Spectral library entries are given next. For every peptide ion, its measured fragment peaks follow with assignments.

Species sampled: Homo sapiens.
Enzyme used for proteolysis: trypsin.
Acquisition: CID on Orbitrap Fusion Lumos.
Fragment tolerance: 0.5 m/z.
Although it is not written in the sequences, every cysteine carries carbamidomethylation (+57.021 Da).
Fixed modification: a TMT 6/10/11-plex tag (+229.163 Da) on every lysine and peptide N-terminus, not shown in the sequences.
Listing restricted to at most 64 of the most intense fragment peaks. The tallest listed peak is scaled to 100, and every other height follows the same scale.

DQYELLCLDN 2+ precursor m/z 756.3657
248.12(6) (y2)
274.05(5)
361.14(8) (y3)
362.17(7)
376.30(6)
389.19(17)
390.13(7)
396.14(38)
440.10(5)
496.57(23)
502.29(5)
503.21(10) (y4-H2O)
504.15(8)
505.21(9)
515.25(10)
521.19(46) (y4)
522.22(22) (y4 13C)
531.09(25)
542.68(6)
543.33(100)
576.74(30)
587.92(43)
615.94(12)
618.34(5) (b3-H2O)
632.48(6)
633.26(20)
634.21(13)
635.27(16)
636.39(8)
637.19(8)
651.54(5)
667.09(5)
690.76(10)
697.78(5)
702.05(9)
713.06(7)
716.89(7)
720.91(10)
725.32(18)
729.11(5)
729.95(5)
730.90(27)
732.01(8)
732.78(6)
734.58(13)
735.38(10)
738.80(18)
739.56(15)
741.97(8)
747.86(44)
765.43(10) (b4)
766.28(9)
877.28(5)
878.51(21) (b5)
879.53(25)
991.45(43) (b6)
992.51(94)
993.55(11)
1061.67(7)
1151.52(9) (b7)
1152.64(20)
1153.49(7)
1265.68(17)
1380.60(5)
Certainty: firm